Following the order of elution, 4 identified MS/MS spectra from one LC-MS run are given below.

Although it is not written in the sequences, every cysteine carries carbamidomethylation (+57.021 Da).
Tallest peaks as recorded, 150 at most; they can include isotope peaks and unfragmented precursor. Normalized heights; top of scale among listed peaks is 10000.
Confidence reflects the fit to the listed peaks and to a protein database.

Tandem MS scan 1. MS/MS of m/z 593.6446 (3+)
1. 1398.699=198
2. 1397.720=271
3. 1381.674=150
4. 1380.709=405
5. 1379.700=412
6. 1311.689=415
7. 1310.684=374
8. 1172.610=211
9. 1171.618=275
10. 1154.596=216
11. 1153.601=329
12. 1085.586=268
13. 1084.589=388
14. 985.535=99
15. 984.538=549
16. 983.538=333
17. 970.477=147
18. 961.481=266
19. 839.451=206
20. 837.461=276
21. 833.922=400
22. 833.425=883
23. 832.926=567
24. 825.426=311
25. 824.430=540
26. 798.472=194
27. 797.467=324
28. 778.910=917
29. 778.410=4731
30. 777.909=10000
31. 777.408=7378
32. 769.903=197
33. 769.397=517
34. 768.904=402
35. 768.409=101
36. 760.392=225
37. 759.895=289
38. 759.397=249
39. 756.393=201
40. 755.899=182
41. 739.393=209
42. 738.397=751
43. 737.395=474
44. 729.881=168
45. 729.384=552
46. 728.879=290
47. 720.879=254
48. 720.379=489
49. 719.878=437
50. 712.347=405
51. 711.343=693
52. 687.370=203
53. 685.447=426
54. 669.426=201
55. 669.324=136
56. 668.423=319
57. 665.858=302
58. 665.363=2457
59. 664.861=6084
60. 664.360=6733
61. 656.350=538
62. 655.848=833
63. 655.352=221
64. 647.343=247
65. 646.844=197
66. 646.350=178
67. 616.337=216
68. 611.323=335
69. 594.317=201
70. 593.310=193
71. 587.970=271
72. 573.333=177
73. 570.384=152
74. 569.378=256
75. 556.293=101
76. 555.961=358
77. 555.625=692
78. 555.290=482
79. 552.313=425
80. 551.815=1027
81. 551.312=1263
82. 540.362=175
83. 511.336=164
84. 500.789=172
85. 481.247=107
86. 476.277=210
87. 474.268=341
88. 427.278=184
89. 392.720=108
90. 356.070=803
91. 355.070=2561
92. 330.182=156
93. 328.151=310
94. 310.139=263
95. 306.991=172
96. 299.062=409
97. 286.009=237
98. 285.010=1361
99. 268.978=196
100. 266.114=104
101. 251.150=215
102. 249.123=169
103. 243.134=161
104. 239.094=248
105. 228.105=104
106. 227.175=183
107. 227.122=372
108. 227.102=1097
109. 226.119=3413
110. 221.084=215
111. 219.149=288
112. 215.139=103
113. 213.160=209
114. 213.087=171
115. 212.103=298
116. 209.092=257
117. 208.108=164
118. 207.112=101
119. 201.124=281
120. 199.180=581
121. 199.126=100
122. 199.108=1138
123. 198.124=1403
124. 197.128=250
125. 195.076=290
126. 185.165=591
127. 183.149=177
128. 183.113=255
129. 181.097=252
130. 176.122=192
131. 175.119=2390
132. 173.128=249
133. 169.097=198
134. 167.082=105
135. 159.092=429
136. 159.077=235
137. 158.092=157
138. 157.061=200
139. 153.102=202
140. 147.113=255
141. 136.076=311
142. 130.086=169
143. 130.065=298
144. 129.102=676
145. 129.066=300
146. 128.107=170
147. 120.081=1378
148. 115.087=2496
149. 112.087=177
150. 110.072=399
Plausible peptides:
#1 PQPEPETWEQILRR, secure
PTMs: none
Fragment assignments: imm(R-NH3) (112.087), y1-NH3 (158.092), imm(W) (159.092), y1 (175.119), y1 isotope (176.122), a2 (198.124), PE-CO internal (199.108), a2 isotope (199.126), IL-CO internal (199.180), b2-H2O (208.108), b2-NH3 (209.092), b2 (226.119), PE internal (227.102), b2 isotope (227.122), IL internal (227.175), PE internal isotope (228.105), PET-H2O internal (310.139), PET internal (328.151), y3-NH3 (427.278), y7^2 (500.789), QILR internal (511.336), y4-NH3 (540.362), y8^2 (551.312), y8^2 isotope (551.815), y8^2 2nd isotope (552.313), p-NH3^3 (587.970), y10-H2O^2 (655.352), y10-NH3^2 (655.848), y10-NH3^2 isotope (656.350), y10^2 (664.360), y10^2 isotope (664.861), y10^2 2nd isotope (665.363), y5-NH3 (668.423), y5-NH3 isotope (669.426), y5 (685.447), y11-H2O^2 (719.878), y11-H2O^2 isotope (720.379), y11-H2O^2 2nd isotope (720.879), y11^2 (728.879), y12-H2O^2 (768.409), y12^2 (777.408), y12^2 isotope (777.909), y12^2 2nd isotope (778.410), y12^2 3rd isotope (778.910), y6-NH3 (797.467), y6-NH3 isotope (798.472), y13-NH3^2 (832.926), y13-NH3^2 isotope (833.425), y13-NH3^2 2nd isotope (833.922), y7-NH3 (983.538), y8-NH3 (1084.589), y8-NH3 isotope (1085.586), y10-NH3 (1310.684), y10-NH3 isotope (1311.689)

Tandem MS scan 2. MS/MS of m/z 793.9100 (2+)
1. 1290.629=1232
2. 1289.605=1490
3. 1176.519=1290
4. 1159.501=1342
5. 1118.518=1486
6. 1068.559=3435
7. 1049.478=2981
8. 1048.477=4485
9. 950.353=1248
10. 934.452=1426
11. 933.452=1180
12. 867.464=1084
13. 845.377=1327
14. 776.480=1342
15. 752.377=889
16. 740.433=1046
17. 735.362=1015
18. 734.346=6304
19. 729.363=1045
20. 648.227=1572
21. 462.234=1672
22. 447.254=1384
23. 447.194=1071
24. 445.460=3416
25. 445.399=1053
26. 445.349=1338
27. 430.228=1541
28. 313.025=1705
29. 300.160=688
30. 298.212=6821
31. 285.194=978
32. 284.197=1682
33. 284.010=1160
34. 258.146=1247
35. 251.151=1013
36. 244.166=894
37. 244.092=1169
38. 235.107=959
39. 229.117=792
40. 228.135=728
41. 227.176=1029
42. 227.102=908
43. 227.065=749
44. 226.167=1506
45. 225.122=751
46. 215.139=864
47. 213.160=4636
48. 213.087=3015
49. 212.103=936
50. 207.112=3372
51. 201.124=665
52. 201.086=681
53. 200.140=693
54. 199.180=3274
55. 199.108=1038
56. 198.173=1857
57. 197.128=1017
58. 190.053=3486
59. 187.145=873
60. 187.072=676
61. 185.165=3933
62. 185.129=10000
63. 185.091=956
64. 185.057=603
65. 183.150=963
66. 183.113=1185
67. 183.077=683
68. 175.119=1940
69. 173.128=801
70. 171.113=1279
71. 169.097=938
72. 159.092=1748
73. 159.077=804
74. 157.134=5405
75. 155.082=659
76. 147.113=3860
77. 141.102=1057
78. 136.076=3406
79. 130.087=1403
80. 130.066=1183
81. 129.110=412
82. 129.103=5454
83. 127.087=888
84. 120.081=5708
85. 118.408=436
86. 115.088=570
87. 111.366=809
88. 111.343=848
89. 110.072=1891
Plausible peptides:
#1 AIIIQDAQGSQWEK, secure
PTMs: none
Fragment assignments: y1-H2O (129.103), y1-NH3 (130.087), y1 (147.113), a2 (157.134), imm(W) (159.092), b2 (185.129), y2-H2O (258.146), b3 (298.212), y3 (462.234), y6 (734.346), y7-NH3 (845.377), y8 (933.452), y9 (1048.477), y9 isotope (1049.478), y10-NH3 (1159.501), y10 (1176.519), y11 (1289.605)

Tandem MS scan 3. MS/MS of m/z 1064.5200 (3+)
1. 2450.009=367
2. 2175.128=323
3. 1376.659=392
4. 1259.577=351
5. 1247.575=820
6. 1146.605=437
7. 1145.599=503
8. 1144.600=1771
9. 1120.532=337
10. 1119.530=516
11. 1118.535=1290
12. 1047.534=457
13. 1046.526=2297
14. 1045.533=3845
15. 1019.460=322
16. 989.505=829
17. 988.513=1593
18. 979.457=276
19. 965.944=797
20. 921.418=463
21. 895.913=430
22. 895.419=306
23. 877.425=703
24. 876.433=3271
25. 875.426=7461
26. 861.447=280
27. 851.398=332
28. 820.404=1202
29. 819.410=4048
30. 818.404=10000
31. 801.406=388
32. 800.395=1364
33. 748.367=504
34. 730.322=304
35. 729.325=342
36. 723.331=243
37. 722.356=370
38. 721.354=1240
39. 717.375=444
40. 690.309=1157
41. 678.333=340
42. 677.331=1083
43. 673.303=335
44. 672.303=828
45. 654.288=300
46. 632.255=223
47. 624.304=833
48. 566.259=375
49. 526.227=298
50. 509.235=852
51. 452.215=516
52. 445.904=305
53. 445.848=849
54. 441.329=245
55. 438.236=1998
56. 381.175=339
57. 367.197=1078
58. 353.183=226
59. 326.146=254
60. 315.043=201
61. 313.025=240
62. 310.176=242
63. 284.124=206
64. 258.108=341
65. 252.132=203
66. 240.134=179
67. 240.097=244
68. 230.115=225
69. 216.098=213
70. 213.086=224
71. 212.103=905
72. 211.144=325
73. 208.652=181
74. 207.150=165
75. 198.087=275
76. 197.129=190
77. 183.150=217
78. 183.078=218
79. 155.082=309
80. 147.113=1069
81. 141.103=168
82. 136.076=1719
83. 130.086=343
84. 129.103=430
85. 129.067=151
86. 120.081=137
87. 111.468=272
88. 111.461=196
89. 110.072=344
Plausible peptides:
#1 SGYQEFVHAVEQGGTQASAVVGLGPPGEAGYK with an M+1 precursor, probable
PTMs: none
Fragment assignments: imm(H) (110.072), imm(F) (120.081), AG internal (129.067), y1-H2O (129.103), y1-NH3 (130.086), imm(Y) (136.076), y1 (147.113), GP internal (155.082), GGT-H2O internal (198.087), TQ-H2O internal (212.103), GGT internal (216.098), TQ internal (230.115), QE-H2O internal (240.097), GPP internal (252.132), QE internal (258.108), PGE internal (284.124), y2 (310.176), y3 (367.197), PPGE internal (381.175), y4 (438.236), PPGEA internal (452.215), PPGEAG internal (509.235), y6 (624.304), y7 (721.354), y7 isotope (722.356), y8-H2O (800.395), y8 (818.404), y8 isotope (819.410), y9 (875.426), y9 isotope (876.433), b17^2 (895.419), b17^2 isotope (895.913), b19-NH3^2 (965.944), y10 (988.513), b9 (1019.460), y11 (1045.533), b10 (1118.535), b10 isotope (1119.530), b10 2nd isotope (1120.532), y12 (1144.600), y12 isotope (1145.599), y12 2nd isotope (1146.605), b11 (1247.575)

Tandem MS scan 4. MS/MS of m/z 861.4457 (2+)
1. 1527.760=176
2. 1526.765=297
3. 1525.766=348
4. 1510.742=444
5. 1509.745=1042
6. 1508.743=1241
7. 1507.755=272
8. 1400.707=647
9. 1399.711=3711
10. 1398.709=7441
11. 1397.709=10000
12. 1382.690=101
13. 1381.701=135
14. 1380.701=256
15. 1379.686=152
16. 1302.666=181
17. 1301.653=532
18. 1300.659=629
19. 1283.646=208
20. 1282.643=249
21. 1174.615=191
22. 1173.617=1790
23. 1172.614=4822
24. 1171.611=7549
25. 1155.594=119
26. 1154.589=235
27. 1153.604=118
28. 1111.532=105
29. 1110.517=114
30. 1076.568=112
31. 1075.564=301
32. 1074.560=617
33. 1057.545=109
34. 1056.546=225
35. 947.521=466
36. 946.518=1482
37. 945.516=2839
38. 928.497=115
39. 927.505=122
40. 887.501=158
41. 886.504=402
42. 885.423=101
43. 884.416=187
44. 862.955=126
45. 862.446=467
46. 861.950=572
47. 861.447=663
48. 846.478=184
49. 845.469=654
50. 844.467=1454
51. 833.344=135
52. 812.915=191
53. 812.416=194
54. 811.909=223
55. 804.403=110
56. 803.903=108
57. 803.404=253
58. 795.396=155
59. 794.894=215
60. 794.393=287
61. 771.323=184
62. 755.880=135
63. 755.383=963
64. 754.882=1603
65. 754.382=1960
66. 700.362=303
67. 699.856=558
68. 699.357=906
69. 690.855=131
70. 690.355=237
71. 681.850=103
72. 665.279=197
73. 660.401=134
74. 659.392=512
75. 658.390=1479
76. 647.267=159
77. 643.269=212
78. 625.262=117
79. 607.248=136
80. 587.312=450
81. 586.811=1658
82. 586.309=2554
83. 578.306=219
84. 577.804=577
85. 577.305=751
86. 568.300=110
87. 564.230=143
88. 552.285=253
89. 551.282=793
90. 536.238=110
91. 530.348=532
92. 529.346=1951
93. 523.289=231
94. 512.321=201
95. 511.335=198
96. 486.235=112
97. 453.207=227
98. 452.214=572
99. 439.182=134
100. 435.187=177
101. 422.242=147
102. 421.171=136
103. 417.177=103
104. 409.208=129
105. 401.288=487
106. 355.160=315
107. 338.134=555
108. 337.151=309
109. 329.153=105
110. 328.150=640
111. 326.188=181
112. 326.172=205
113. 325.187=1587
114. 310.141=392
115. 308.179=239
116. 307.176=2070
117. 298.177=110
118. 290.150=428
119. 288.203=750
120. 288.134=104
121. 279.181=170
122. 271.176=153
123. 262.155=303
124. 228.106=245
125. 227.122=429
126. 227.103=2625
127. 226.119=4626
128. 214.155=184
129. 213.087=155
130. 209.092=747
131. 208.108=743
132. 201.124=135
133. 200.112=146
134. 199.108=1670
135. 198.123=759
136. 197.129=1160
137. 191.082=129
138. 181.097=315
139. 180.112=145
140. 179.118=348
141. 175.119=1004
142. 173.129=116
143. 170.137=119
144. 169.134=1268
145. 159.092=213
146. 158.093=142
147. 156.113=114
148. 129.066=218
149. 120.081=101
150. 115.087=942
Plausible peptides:
#1 VPQPEPETWEQILR, secure
PTMs: none
Fragment assignments: y1-NH3 (158.093), imm(W) (159.092), a2 (169.134), a2 isotope (170.137), y1 (175.119), b2-H2O (179.118), b2 (197.129), PQ-CO internal (198.123), PE-CO internal (199.108), PE-CO internal isotope (200.112), PE-H2O internal (209.092), PQ internal (226.119), PE internal (227.103), PQ internal isotope (227.122), PE internal isotope (228.106), y2-NH3 (271.176), TW internal (288.134), y2 (288.203), b3-H2O (307.176), b3-H2O isotope (308.179), PET-H2O internal (310.141), b3 (325.187), b3 isotope (326.188), PET internal (328.150), PET internal isotope (329.153), QPE-H2O internal (337.151), QPE internal (355.160), y3 (401.288), ETW internal (417.177), b4 (422.242), PQPE internal (452.214), y4-H2O (511.335), y4-NH3 (512.321), a5 (523.289), y4 (529.346), y4 isotope (530.348), b5 (551.282), b5 isotope (552.285), y9-H2O^2 (577.305), y9-H2O^2 isotope (577.804), y9-H2O^2 2nd isotope (578.306), y9^2 (586.309), y9^2 isotope (586.811), y9^2 2nd isotope (587.312), PETWE internal (643.269), y5 (658.390), y5 isotope (659.392), y5 2nd isotope (660.401), y11-H2O^2 (690.355), y11-H2O^2 isotope (690.855), y11^2 (699.357), y11^2 isotope (699.856), y11^2 2nd isotope (700.362), y12-H2O^2 (754.382), y12-H2O^2 isotope (754.882), y12-H2O^2 2nd isotope (755.383), y12-H2O^2 3rd isotope (755.880), y13-NH3^2 (803.404), y13-NH3^2 isotope (803.903), y13-NH3^2 2nd isotope (804.403), y13^2 (811.909), y13^2 isotope (812.416), y13^2 2nd isotope (812.915), y6 (844.467), y6 isotope (845.469), y6 2nd isotope (846.478), p^2 (861.447), p^2 isotope (861.950), p^2 2nd isotope (862.446), p^2 3rd isotope (862.955), y7-H2O (927.505), y7 (945.516), y7 isotope (946.518), y7 2nd isotope (947.521), y8-H2O (1056.546), y8-H2O isotope (1057.545), y8 (1074.560), y8 isotope (1075.564), y8 2nd isotope (1076.568), y9-H2O (1153.604), y9-NH3 (1154.589), y9-NH3 isotope (1155.594), y9 (1171.611), y9 isotope (1172.614), y9 2nd isotope (1173.617), y9 3rd isotope (1174.615), y10-H2O (1282.643), y10-H2O isotope (1283.646), y10 (1300.659), y10 isotope (1301.653), y10 2nd isotope (1302.666), y11-H2O (1379.686), y11-H2O isotope (1380.701), y11-H2O 2nd isotope (1381.701), y11 (1397.709), y11 isotope (1398.709), y11 2nd isotope (1399.711), y11 3rd isotope (1400.707), y12-H2O (1507.755), y12-NH3 (1508.743), y12-NH3 isotope (1509.745), y12-NH3 2nd isotope (1510.742), y12 (1525.766), y12 isotope (1526.765), y12 2nd isotope (1527.760)

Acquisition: Species: Homo sapiens. Fragmentation was carried out by HCD.